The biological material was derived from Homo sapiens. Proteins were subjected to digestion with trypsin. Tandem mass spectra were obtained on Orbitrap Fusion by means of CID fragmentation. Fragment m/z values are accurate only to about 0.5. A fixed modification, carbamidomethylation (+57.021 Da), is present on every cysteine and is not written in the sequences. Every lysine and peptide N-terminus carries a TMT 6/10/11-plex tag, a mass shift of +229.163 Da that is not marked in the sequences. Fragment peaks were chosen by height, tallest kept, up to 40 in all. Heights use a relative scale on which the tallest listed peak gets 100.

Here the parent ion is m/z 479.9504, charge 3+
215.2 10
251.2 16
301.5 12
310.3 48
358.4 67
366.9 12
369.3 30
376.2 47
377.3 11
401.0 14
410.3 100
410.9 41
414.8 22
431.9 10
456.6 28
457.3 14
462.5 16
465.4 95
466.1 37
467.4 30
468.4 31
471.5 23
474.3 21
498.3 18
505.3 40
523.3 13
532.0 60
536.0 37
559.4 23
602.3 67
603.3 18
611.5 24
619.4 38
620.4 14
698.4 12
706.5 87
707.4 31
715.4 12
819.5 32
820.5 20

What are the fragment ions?
410.3: b5 2+ | 706.5: b4 | 532.0: b7 2+ | 310.3: y3 2+ | 376.2: y1 | 505.3: y2 | 619.4: y3 | 819.5: b5 | 707.4: b4 isotope | 467.4: b6 2+ | 559.4: b3 | 474.3: parent-H2O 3+ | 820.5: b5 isotope | 620.4: y3 isotope | 366.9: y4 2+ | 715.4: y4-NH3 | 377.3: y1 isotope

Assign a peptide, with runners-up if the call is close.
* TVEFLNEK (secure, 99%)

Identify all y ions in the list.
y1, y2, y3 and y4.

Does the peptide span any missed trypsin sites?
The peptide contains none.

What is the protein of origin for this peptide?
TATA element modulatory factor (TMF1, P82094), residues 450 to 457.